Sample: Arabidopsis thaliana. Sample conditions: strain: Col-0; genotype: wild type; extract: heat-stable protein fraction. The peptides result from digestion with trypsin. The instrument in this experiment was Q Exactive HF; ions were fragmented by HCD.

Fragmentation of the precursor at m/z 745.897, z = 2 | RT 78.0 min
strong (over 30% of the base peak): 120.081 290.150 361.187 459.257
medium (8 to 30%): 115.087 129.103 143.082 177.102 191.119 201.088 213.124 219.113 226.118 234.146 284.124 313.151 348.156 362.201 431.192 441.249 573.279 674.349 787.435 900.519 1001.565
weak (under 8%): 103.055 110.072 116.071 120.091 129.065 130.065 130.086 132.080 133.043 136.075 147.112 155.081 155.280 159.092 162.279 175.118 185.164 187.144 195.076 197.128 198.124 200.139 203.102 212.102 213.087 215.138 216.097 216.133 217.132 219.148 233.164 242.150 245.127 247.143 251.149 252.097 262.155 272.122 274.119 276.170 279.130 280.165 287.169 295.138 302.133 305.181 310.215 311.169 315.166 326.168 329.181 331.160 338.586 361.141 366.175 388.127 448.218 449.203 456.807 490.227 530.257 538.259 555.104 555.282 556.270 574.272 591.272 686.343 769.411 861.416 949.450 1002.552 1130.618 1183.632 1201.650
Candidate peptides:
  [Carbamyl]-VFAETLLTNPGASK: fairly confident
Modified residues: carbamylation on the N-terminus | Observed mass: 1489.779 Da
Interpreted peaks: 120.08 = F immonium; 459.26 = y5; 290.15 = b2; 361.19 = b3; 143.08 = b1; 115.09 = a1; 674.35 = y7; 787.44 = y8; 226.12 = internal PGA; 219.11 = internal FA; 129.10 = y1-H2O; 348.16 = internal FAE; 284.12 = internal AET-H2O; 234.15 = y2; 1001.57 = y10; 191.12 = internal FA-CO; 313.15 = internal TNP; 441.25 = y5-H2O; 900.52 = y9; 362.20 = y4; 201.09 = internal AE; 490.23 = b4; 591.27 = b5; 147.11 = y1; 215.14 = internal TL; 686.34 = b6-H2O; 449.20 = internal FAET; 155.08 = internal PG; 302.13 = internal AET; 212.10 = internal NP; 305.18 = y3; 1130.62 = y11; 556.27 = y6-NH3; 555.28 = y6-H2O; 216.13 = y2-H2O; 130.09 = y1-NH3; 769.41 = y8-H2O; 1183.63 = y12-H2O; 187.14 = internal TL-CO; 216.10 = internal TN; 197.13 = internal TL-H2O; 329.18 = internal LTN; 129.07 = internal GA; 262.16 = a2; 1201.65 = y12; 287.17 = y3-H2O